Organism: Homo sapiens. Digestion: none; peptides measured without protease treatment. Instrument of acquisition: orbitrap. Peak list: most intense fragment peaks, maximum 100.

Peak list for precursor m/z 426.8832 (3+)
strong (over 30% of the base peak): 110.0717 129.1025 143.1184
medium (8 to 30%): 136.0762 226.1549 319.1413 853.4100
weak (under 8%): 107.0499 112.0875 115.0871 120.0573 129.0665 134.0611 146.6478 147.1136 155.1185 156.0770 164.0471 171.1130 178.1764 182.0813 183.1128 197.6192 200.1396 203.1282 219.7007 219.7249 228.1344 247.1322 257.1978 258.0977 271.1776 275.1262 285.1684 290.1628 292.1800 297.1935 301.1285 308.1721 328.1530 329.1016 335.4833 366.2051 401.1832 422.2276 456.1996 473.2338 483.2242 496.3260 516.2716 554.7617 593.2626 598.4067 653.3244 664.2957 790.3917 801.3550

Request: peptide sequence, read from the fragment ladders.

Neutral mass 1277.628 Da (precursor m/z 426.8832, 3+).

y-ion ladder, read starting at the C-terminus, from H2O plus a proton (19.018):
y1 182.0813: +163.0635 = Y
y2 319.1413: +137.0600 = H
y3 456.1996: +137.0583 = H
y4 593.2626: +137.0630 = H
y5 664.2957: +71.0331 = A
y6 801.3550: +137.0593 = H
Subtracting the last y ion from MH+: 477.28 = an unassigned stretch

b series, read from the N-terminus, starting from a proton (1.007):
b2 171.1130: +170.1057 = perhaps A + V, or G + L/I (order unknown)
b3 228.1344: +57.0214 = G

b 228.1344 plus y 801.3550 differs from the neutral mass plus two protons by 250.15 = perhaps H + L/I (order unknown)

Sequence with mass gaps: <gap 170.1057>G<gap 250.15>HAHHHY.

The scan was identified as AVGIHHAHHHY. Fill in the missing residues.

The gap of 170.1057 is AV, calculated 170.106.
The gap of 250.15 is IH, calculated 250.143.
Calculated mass 1277.617 Da; observed 1277.628 Da.

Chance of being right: 90%
Fragment assignments: 110.0717 is imm H, 143.1184 is a2, 136.0762 is imm Y, 319.1413 is y2, 182.0813 is y1, 275.1262 is internal HH, 171.1130 is b2, 308.1721 is b6++, 456.1996 is y3, 200.1396 is a3, 664.2957 is y5, 554.7617 is y9++, 801.3550 is y6, 593.2626 is y4, 483.2242 is internal HHAH, 301.1285 is y2-H2O, 401.1832 is y6++, 247.1322 is internal HH-CO, 228.1344 is b3